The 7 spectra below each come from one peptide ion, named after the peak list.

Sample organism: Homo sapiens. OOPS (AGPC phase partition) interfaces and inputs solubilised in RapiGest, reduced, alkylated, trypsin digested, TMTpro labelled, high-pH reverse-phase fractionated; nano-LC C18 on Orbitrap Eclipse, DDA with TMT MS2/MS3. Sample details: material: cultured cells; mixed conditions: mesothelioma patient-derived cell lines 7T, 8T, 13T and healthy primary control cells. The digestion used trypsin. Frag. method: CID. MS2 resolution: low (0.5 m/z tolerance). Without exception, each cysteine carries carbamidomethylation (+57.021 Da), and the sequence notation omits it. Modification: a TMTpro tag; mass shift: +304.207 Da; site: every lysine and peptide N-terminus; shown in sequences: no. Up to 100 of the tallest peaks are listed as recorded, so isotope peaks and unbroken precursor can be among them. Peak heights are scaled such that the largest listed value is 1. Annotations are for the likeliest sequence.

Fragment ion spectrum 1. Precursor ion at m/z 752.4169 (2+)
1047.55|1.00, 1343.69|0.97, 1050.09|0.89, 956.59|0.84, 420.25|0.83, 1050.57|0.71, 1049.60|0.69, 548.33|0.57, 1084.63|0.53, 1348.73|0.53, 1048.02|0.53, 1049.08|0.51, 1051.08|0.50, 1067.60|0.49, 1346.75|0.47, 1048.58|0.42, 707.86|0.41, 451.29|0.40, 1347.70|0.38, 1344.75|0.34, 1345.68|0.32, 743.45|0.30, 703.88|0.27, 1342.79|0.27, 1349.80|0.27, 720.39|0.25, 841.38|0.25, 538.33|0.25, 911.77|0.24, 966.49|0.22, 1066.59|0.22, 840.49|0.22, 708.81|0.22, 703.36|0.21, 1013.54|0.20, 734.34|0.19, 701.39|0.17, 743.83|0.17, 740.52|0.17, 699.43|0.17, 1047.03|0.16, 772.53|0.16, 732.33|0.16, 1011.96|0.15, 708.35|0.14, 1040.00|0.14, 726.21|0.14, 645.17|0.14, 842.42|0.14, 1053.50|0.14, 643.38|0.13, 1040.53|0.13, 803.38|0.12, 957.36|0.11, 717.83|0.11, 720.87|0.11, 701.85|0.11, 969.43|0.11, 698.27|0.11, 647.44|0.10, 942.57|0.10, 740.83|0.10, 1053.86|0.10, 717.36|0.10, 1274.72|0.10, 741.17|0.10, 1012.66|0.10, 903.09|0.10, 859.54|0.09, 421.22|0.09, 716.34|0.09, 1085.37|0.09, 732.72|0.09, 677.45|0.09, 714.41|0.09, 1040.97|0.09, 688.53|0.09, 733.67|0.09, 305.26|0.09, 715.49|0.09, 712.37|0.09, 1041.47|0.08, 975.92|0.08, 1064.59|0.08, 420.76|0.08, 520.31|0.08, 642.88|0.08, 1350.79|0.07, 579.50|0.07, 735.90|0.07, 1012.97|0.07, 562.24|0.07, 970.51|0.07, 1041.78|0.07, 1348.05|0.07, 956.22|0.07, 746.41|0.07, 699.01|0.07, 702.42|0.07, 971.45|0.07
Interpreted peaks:
y(1) 451.29
y(2) 538.33
y(3) 701.39
y(4) 772.53
y(5) 859.54
y(6) 956.59
y(7) 1084.63
b(1) 420.25
b(2) 548.33
b(4) 732.33
b(5) 803.38
b(6) 966.49
b(7) 1053.50
y(7)-H2O 1066.59
b(4)-H2O 714.41
precursor-H2O++ 743.45
Call: DQPSAYSK
Certainty: 99%

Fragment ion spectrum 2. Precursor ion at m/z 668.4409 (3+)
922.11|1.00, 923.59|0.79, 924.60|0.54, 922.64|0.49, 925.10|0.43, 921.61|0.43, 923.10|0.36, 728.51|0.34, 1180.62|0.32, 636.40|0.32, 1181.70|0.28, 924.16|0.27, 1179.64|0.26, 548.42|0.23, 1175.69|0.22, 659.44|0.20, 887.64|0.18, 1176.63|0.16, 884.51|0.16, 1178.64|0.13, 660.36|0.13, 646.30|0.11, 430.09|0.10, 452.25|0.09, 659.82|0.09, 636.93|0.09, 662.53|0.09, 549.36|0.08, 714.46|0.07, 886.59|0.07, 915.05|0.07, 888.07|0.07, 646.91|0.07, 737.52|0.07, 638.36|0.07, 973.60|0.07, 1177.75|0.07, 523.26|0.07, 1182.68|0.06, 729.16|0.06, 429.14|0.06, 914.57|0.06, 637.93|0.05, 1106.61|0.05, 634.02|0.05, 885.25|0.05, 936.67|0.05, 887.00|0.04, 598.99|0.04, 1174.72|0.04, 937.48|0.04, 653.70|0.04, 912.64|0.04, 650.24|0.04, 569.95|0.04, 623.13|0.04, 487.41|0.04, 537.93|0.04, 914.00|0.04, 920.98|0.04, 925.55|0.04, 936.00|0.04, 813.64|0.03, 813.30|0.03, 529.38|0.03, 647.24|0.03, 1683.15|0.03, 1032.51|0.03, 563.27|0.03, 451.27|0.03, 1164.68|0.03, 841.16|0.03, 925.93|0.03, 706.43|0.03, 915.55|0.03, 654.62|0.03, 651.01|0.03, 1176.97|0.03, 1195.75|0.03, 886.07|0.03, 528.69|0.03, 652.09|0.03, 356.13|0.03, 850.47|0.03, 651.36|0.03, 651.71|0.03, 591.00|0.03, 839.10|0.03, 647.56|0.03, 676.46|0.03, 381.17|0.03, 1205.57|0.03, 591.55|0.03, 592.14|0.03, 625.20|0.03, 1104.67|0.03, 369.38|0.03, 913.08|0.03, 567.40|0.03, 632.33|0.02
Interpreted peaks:
y(1) 451.27
y(2) 548.42
y(5)++ 569.95
y(6) 1195.75
y(7)++ 634.02
b(1) 737.52
b(4) 922.64
b(6)++ 728.51
precursor-H2O+++ 662.53
y(2) 13C 549.36
Call: KAGGTKPK
Certainty: 90%

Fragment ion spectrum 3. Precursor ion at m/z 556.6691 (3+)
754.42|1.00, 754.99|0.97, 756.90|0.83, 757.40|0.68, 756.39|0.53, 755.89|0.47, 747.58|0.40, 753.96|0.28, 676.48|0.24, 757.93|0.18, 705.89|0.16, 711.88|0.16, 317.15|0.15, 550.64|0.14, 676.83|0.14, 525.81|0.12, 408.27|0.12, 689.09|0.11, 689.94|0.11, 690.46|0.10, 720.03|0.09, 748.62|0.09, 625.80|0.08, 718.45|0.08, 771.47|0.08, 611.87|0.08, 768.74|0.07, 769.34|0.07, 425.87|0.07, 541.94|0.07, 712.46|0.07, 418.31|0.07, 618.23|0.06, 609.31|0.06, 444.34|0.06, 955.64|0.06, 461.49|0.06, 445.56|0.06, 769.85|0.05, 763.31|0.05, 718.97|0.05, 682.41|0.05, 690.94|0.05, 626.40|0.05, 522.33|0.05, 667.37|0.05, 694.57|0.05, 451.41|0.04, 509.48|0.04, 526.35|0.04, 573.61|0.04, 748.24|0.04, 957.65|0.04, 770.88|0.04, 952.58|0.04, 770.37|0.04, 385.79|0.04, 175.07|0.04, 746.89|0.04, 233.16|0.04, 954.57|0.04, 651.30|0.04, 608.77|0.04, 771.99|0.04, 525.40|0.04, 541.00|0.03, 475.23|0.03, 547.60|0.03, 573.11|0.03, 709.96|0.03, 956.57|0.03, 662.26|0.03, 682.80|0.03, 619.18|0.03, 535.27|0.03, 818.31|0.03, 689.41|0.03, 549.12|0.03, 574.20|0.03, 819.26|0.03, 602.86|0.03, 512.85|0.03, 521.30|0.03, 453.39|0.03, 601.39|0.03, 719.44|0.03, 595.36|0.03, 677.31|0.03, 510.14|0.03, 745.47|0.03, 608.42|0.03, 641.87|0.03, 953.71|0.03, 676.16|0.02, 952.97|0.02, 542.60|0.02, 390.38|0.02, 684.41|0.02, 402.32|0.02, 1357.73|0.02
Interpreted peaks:
y(1) 175.07
y(3) 317.15
y(6) 618.23
y(8) 818.31
y(9)++ 625.80
b(1) 418.31
b(4)++ 525.81
b(7)++ 676.48
b(8)++ 711.88
b(9)++ 747.58
a(1) 390.38
precursor-H2O+++ 550.64
y(6) 13C 619.18
Call: LKAEATEAAR
Certainty: 90%

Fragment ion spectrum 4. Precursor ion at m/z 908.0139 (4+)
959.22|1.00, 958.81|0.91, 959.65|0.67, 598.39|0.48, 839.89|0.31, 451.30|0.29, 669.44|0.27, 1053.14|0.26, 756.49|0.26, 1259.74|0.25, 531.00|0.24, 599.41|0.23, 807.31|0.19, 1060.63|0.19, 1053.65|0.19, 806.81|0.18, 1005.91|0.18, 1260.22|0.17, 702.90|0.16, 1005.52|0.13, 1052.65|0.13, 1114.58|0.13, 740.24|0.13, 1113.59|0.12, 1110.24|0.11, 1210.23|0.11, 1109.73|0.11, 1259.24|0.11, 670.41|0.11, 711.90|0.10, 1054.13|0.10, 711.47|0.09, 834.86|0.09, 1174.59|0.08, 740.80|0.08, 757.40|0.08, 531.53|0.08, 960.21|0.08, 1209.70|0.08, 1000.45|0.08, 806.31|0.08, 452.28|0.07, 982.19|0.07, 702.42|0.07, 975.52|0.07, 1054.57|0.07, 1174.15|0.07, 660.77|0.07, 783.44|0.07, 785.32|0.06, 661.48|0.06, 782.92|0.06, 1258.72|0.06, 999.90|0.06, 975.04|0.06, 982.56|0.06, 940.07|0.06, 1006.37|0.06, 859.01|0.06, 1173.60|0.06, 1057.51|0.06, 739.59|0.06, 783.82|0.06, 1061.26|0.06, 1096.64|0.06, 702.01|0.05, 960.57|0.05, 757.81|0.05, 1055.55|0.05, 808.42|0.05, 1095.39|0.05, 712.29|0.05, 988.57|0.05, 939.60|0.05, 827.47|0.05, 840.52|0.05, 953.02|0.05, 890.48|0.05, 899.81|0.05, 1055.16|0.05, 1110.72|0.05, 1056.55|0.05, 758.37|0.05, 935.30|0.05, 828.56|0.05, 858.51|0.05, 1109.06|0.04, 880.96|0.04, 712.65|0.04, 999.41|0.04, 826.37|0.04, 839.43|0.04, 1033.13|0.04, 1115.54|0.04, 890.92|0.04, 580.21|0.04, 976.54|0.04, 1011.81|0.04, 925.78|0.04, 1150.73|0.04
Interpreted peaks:
y(1) 451.30
y(2) 598.39
y(3) 669.44
y(4) 756.49
y(5) 827.47
y(8) 1113.59
b(4) 1060.63
b(4)++ 531.00
b(7)++ 711.47
b(15)++ 1052.65
b(18)++ 1209.70
b(19)++ 1258.72
y(1) 13C 452.28
y(2) 13C 599.41
y(3) 13C 670.41
y(4) 13C 757.40
Call: KPLLPYTPGSDVAGVIEAVGDNASAFK
Certainty: 99%

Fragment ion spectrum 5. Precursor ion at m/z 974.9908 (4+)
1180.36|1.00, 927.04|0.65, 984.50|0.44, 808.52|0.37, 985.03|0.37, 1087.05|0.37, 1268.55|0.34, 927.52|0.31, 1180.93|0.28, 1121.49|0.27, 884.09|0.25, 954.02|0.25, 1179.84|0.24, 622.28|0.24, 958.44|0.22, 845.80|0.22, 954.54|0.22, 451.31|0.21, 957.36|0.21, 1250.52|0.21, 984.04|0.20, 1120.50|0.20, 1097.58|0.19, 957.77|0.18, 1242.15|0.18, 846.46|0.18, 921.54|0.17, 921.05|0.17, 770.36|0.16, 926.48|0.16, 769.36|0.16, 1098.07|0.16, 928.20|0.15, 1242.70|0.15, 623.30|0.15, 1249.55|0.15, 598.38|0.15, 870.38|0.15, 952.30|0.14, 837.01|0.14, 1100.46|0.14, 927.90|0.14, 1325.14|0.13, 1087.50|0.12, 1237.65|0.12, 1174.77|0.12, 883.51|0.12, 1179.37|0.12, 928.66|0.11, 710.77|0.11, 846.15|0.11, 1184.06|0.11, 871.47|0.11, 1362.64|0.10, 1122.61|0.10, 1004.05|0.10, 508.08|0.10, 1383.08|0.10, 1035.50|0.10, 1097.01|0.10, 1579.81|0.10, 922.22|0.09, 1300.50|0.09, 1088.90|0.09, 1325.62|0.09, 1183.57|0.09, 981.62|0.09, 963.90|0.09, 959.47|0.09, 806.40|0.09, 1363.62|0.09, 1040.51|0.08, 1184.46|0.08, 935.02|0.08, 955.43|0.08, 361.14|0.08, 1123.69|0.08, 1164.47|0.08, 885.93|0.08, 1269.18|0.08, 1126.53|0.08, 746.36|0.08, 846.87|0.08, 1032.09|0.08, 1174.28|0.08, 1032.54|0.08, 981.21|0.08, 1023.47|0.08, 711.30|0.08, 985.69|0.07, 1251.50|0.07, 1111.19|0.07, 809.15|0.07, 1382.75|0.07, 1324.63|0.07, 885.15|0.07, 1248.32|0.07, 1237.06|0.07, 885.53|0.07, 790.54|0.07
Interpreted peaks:
y(2) 361.14
y(3) 508.08
y(4) 622.28
y(5) 769.36
y(6) 870.38
y(7) 957.36
y(8) 1120.50
y(9) 1249.55
y(10) 1362.64
y(26)+++ 1098.07
b(12)++ 927.04
b(13)++ 984.50
b(14)++ 1032.54
b(15)++ 1097.01
b(17)++ 1183.57
b(19)++ 1268.55
b(20)++ 1325.14
b(17)-H2O++ 1174.28
y(10) 13C 1363.62
Call: MIGQATAADQEKNPEGDGLLEYSTFNFWR
Certainty: 99%

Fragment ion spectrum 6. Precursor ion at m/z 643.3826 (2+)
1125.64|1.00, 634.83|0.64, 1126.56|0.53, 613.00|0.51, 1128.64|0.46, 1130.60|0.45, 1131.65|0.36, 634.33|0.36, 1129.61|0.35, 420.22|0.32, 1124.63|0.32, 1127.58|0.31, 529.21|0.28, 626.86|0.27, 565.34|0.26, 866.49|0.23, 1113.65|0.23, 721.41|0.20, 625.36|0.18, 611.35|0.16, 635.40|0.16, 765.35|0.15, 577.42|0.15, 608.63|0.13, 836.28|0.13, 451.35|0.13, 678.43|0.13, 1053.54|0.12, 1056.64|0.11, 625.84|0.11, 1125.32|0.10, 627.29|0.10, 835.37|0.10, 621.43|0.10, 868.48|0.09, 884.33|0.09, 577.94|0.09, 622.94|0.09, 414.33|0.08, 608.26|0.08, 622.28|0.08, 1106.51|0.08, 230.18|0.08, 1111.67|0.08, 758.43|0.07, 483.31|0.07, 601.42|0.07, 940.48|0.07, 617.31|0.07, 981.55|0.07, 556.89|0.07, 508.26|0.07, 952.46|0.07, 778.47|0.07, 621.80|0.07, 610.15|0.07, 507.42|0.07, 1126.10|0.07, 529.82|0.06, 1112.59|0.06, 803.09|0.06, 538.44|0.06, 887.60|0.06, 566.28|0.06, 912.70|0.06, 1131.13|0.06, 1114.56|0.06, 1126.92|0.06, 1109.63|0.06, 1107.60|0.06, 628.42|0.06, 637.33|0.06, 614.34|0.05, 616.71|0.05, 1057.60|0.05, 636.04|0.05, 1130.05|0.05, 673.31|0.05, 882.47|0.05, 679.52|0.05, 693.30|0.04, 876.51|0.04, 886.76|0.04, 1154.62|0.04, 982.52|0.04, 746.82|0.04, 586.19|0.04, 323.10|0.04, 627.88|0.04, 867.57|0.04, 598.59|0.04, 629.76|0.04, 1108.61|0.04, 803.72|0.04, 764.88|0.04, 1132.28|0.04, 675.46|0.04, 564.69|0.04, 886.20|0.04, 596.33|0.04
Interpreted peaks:
y(1) 451.35
y(2) 508.26
y(3) 565.34
y(4) 678.43
y(6) 866.49
b(1) 420.22
b(3) 608.26
b(4) 721.41
b(5) 778.47
b(6) 835.37
precursor-H2O++ 634.83
y(3) 13C 566.28
y(4) 13C 679.52
y(6) 13C 867.57
Call: DSTLGGK
Certainty: 99%

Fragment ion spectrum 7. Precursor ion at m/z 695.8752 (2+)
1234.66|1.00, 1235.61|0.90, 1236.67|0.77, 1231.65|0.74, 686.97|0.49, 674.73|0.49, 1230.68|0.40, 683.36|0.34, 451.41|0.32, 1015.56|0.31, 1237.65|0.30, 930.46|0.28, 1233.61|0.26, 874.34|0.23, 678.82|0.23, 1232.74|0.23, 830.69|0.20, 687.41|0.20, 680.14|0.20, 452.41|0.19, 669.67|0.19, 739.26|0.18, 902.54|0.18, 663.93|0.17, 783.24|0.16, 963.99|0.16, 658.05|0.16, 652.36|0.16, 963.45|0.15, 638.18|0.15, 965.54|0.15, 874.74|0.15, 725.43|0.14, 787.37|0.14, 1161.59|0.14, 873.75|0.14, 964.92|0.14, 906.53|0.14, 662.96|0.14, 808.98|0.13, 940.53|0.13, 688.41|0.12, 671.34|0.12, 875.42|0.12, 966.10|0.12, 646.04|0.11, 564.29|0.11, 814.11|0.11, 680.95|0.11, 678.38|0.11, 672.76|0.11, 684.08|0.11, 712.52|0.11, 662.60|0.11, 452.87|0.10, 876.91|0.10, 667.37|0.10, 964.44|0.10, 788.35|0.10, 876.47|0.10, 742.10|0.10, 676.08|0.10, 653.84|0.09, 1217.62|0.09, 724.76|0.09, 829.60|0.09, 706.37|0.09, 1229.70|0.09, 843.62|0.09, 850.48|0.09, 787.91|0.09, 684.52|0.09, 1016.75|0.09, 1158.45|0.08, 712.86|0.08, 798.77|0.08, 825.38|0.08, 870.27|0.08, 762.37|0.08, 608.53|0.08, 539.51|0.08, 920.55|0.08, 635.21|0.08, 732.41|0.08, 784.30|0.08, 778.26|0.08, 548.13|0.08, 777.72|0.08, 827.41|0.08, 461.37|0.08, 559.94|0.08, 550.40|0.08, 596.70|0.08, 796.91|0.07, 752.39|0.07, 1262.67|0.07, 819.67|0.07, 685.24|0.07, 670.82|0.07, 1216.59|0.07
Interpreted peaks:
y(5) 652.36
y(6) 783.24
y(7) 930.46
b(2) 461.37
b(3) 608.53
b(5) 902.54
b(6) 1015.56
b(8) 1216.59
y(5)-NH3 635.21
precursor-H2O++ 686.97
y(6) 13C 784.30
b(6) 13C 1016.75
Call: GVFMYISNR
Certainty: 90%